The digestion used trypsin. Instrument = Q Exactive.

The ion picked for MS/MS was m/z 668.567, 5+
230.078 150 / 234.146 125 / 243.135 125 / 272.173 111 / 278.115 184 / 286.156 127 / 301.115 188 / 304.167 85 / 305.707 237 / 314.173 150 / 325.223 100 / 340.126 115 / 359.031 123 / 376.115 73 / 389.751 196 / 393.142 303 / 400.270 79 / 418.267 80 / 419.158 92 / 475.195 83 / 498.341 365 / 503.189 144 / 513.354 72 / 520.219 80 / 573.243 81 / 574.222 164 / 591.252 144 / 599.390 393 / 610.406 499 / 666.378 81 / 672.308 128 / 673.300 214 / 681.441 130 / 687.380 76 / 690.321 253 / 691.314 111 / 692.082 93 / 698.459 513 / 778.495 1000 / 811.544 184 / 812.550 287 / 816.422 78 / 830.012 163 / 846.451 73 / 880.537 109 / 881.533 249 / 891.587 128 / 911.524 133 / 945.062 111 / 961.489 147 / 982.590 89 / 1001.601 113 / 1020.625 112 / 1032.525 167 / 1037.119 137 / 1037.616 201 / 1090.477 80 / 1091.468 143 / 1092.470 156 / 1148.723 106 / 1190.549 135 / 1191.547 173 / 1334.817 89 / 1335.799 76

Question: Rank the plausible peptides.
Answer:
#1 QNNYAVYNDAIAIETPVKWKELPAPIKPR - 99%

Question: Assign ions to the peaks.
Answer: 230.078 internal ND, 243.135 internal IE, 272.173 y2, 278.115 internal NY, 301.115 internal NDA, 305.707 y5^2, 314.173 internal AIE, 325.223 internal PVK, 340.126 b3-NH3, 389.751 y7^2, 393.142 internal YND, 400.270 y3, 503.189 b4-NH3, 513.354 y4, 520.219 b4, 573.243 b5-H2O, 574.222 b5-NH3, 591.252 b5, 610.406 y5, 672.308 b6-H2O, 673.300 b6-NH3, 681.441 y6, 690.321 b6, 778.495 y7, 830.012 y14^2, 880.537 y15^2, 891.587 y8, 945.062 y16^2, 1001.601 y17^2, 1020.625 y9, 1037.119 y18^2, 1037.616 y18^2 iso1, 1148.723 y10, 1334.817 y11
Likely interfering peptide: SVEEAMKADEVIVTPLIR, 3+, precursor 667.37. Ions: 498.341 y4, 599.390 y5, 698.459 y6, 811.544 y7, 1090.477 b10